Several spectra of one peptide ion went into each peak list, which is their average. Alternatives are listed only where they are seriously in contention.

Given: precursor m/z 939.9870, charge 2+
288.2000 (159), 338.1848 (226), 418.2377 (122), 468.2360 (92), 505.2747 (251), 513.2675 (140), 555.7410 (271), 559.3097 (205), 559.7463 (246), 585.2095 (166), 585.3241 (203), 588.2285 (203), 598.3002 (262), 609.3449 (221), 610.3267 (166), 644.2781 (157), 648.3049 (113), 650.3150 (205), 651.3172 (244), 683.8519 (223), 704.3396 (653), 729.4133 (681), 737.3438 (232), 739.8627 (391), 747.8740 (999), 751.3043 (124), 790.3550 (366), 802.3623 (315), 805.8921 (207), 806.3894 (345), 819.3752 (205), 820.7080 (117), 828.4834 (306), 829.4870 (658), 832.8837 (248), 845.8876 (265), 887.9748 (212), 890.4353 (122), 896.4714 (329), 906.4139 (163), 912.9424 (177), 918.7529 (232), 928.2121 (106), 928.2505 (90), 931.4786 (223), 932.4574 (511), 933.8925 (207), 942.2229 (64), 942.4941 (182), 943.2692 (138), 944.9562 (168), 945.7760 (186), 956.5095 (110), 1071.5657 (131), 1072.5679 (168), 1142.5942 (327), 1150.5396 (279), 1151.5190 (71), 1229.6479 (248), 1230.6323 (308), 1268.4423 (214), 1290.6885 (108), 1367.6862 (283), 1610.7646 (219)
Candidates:
- VVADAGHSANEVGIAAELR [near certain]
Elemental formula: C79H131N25O28 | Calculated mass: 1877.9595 Da | Share of listed intensity explained: 34% | Backbone bonds with an ion: 10 of 18
Fragment assignments: 288.20 y(2); 513.27 b(6); 559.31 y(5); 650.32 b(7); 683.85 y(13)^2; 729.41 y(7); 737.34 b(8); 747.87 y(15)^2; 790.36 b(9)-H2O; 828.48 y(8); 890.44 y(18)^2; 931.48 prec-NH3^2; 1071.57 y(10); 1072.57 y(10) iso1; 1142.59 y(11); 1150.54 b(12); 1229.65 y(12); 1230.63 y(12) iso1

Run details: Biological source: Zea mays. The method of fragmentation was CID.